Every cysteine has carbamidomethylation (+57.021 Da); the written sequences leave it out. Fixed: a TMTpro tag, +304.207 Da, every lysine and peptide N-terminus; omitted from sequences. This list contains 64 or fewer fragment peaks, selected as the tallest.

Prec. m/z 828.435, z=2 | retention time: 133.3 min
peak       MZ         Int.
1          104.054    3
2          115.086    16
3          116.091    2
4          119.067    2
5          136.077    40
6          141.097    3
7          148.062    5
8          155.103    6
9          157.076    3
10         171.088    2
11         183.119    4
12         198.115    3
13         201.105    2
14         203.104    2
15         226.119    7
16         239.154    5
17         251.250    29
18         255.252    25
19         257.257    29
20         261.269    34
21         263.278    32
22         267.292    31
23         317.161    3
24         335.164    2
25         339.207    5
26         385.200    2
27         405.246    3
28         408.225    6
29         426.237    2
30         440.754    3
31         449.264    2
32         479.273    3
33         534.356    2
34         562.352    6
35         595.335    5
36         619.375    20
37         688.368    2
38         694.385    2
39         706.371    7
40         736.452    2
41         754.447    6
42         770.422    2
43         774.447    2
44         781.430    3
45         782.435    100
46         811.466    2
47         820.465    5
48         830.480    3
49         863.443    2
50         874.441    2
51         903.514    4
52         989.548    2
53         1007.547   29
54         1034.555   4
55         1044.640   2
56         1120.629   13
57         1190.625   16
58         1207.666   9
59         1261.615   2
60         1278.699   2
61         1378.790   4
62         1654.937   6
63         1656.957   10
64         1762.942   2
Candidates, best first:
1) TGVGYPQLSAVME, 99%
Formula: C67[13C]7H119N15[15N]2O23S
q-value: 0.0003
Protein's organism: Cricetulus griseus
Observed mass: 1654.855 Da
Labelled peaks: y1 = 148.062; y8 = 874.441; b3 = 562.352; b4 = 619.375; b5 = 782.435; b7 = 1007.547; b8 = 1120.629; b9 = 1207.666; b10 = 1278.699; b7-H2O = 989.548; b9-NH3 = 1190.625; a3 = 534.356; a5 = 754.447; int PQ = 226.119; int PQLS = 426.237; imm(M) = 104.054; imm(Y) = 136.077

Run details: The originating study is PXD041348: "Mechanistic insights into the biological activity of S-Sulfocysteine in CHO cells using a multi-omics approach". The sample was obtained from Cricetulus griseus. Experimental condition: run type: fraction series; strain: CHO-K1 GS; material: cells; extract: tryptic peptides, high pH reversed-phase fraction; fraction: fraction 2. Digestion was done with trypsin. The instrument used was timsTOF Pro.